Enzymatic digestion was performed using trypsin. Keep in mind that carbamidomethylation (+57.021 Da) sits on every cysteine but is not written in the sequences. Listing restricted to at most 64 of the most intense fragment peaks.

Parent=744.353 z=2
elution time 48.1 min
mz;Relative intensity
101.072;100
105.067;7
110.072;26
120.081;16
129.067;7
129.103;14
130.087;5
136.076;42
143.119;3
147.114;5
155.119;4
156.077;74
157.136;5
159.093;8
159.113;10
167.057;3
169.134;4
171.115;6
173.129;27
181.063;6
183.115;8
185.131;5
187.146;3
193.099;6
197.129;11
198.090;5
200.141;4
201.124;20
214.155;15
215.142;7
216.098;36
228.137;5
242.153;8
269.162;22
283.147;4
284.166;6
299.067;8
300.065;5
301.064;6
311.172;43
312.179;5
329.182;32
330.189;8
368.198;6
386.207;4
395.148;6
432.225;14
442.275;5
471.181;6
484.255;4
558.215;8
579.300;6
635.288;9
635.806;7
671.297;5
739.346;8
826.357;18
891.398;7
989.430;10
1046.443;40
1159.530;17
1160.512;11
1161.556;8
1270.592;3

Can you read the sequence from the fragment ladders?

The uncharged mass of the precursor at m/z 744.353 (2+) is 1486.691 Da.

y-ion ladder, read starting at the C-terminus, from H2O plus a proton (19.018):
y1 156.077: +137.059 = H
y2 269.162: +113.085 = L/I
y3 432.225: +163.063 = Y
y4 579.300: +147.075 = F
y6 826.357: +247.057 = a gap (could be C(+57.02) + S, in either order)
y7 989.430: +163.073 = Y
y8 1046.443: +57.013 = G
y9 1159.530: +113.087 = L/I
From the end of the y ladder to the whole peptide (MH+): 328.17 = an unresolved gap

b series, reading in from the N-terminus, initial value a proton (1.007):
b2 201.124: +200.117 = a gap (could be L/I + S, or T + V, in either order)
b3 329.182: +128.058 = Q

Reading, N- to C-terminus: [200.117 Da]QLGY[247.057 Da]FYLH (unresolved stretches are given as masses). Each L may be isoleucine.

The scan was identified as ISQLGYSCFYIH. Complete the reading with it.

Gap 200.117 -> IS (200.116)
Gap 247.057 -> SC[+57.0215] (247.063)
The peptide's calculated mass is 1486.691 Da.

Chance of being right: 0.99
Fragment matches: 101.072: imm. Q, 110.072: imm. H, 120.081: imm. F, 136.076: imm. Y, 143.119: LG-CO internal, 156.077: y1+, 171.115: LG internal, 173.129: a2+, 183.115: b2-H2O+, 198.090: SQ-H2O internal, 201.124: b2+, 216.098: SQ internal, 269.162: y2+, 311.172: b3-H2O+, 329.182: b3+, 386.207: SQLG internal, 432.225: y3+, 579.300: y4+, 635.288: y10-H2O++, 826.357: y6+, 891.398: b8-H2O+, 989.430: y7+, 1046.443: y8+, 1159.530: y9+